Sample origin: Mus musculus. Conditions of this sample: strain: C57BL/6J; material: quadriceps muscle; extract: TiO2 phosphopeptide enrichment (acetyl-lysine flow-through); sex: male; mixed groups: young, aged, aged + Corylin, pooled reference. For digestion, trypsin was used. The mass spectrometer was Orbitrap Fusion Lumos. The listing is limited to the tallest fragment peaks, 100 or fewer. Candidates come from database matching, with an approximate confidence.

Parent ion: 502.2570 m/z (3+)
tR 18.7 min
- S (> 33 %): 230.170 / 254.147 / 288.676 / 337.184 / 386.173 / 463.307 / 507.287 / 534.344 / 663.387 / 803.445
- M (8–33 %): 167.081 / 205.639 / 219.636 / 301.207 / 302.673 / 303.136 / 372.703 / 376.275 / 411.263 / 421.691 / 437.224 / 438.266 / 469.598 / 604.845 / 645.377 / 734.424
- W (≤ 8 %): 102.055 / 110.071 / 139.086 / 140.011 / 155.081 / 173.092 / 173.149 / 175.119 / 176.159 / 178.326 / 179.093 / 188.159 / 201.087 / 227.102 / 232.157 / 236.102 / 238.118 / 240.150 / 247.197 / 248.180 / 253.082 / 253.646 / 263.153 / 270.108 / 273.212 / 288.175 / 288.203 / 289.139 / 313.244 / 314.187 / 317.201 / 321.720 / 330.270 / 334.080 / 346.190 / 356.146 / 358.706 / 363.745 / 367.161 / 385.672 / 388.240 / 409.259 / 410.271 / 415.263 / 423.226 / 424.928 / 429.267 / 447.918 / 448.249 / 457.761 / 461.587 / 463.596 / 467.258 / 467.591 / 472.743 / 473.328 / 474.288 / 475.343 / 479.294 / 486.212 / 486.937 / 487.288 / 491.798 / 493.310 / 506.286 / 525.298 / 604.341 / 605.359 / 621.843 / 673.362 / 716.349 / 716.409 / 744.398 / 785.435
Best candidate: [TMT6plex]-AHSPC[Methylthio]AQ[Deamidated]ASK[TMT6plex] [99%]
Modifications: a TMT 6/10/11-plex tag on the N-terminus, methylthio (MMTS) blocking on C5, deamidation on Q7 and a TMT 6/10/11-plex tag on K10
Chemical formula: C57[13C]8H107N15[15N]2O19S2
Theoretical neutral mass: 1503.7580 Da
Precursor error: -5.8 ppm
Intensity explained: 51%
Source protein: Protein transport protein Sec31B (Sec31b, Q3TZ89)
Organism: Mus musculus
Order not shown by the fragments: P4-C5
Explained peaks: immonium H = 110.07, AQ[Deamidated]-CO internal = 173.09, AQ[Deamidated] internal = 201.09, b2^2 = 219.64, tag ion = 230.17, y2^2 = 232.16, b3-H2O^2 = 254.15, b3^2 = 263.15, a1 = 273.21, b1 = 301.21, b4-H2O^2 = 302.67, y1 = 376.28, b5^2 = 386.17, a2 = 410.27, b6^2 = 421.69, b2 = 438.27, y2 = 463.31, b7^2 = 486.21, b3-H2O = 507.29, b3 = 525.30, y3 = 534.34, b4-H2O = 604.34, y4-H2O = 645.38, y4 = 663.39, y5-H2O = 716.41, y5 = 734.42